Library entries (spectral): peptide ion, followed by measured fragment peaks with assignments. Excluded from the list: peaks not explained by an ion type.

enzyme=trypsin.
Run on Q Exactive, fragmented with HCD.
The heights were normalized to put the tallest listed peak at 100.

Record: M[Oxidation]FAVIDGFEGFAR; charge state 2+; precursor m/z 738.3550
104.053	7	M immonium
120.081	20	F immonium
175.119	23	y1
267.116	51	a2
295.112	79	b2
302.149	18	b3-CH4SO
366.149	100	b3
437.223	13	a4
450.247	13	y4
465.215	17	b4
783.379	57	y7
898.406	63	y8
1011.490	85	y9
1110.560	49	y10
1181.597	40	y11
Confidence: secure

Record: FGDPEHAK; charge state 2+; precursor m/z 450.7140
102.055	4	E immonium
110.072	10	H immonium
120.081	100	F immonium
129.103	22	y1-H2O
130.087	15	y1-NH3
147.113	19	y1
177.102	9	a2
201.123	5	y2-NH3
205.098	11	b2
209.103	2	int. HA
218.150	7	y2
291.156	7	y5++
320.125	8	b3
348.671	3	y6++
355.209	10	y3
364.163	4	int. PEH
435.200	4	int. PEHA
484.255	3	y4
563.294	3	y5-H2O
581.305	40	y5
696.336	7	y6
735.336	3	y7-H2O
753.355	24	y7
Confidence: secure

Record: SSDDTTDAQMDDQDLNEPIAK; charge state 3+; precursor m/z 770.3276
101.071	24	Q immonium
102.055	7	E immonium
104.053	39	M immonium
129.102	16	y1-H2O
130.087	11	y1-NH3
147.077	19	a2
147.113	37	y1
175.072	23	b2
200.103	22	int. AQ
217.081	7	int. DT
218.150	54	y2
244.093	23	int. DQ
315.130	9	int. DAQ
359.120	9	int. DDQ
362.101	7	int. MDD
428.288	100	y4
488.164	7	b5-H2O
505.273	6	y9-H2O++
506.173	22	b5
557.330	24	y5
589.211	9	b6-H2O
654.350	7	y6-NH3
671.373	63	y6
704.235	15	b7-H2O
722.245	23	b7
775.274	21	b8-H2O
784.463	41	y7
793.283	20	b8
899.487	67	y8
903.334	7	b9-H2O
904.312	6	b9-NH3
921.340	22	b9
1010.507	22	y9-NH3
1027.530	15	y9
1125.522	13	y10-NH3
1142.566	21	y10
1240.564	8	y11-NH3
1257.588	32	y11
1388.630	23	y12
Confidence: probable

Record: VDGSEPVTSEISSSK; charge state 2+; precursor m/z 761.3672
102.055	6	E immonium
129.103	6	y1-H2O
130.086	3	y1-NH3
145.061	2	int. GS
147.113	13	y1
169.134	3	int. PV-CO
187.108	6	a2
197.129	3	int. PV
199.071	2	int. SE-H2O
201.123	2	int. VT
215.103	13	b2
217.082	3	int. SE
242.077	6	int. DGS-H2O
256.092	6	int. GSE-H2O
260.089	2	int. DGS
272.125	6	b3
274.101	2	int. GSE
341.146	6	b4-H2O
389.132	10	int. DGSE
408.211	9	y4
460.204	4	a5
470.191	10	b5-H2O
488.200	7	b5
517.772	17	y10++
521.290	10	y5
627.336	5	int. PVTSEI
650.335	3	y6
737.367	11	y7
838.417	27	y8
937.478	6	y9
1034.538	100	y10
1145.567	2	y11-H2O
1163.570	7	y11
1250.604	5	y12
1307.624	8	y13
1422.658	7	y14
Confidence: secure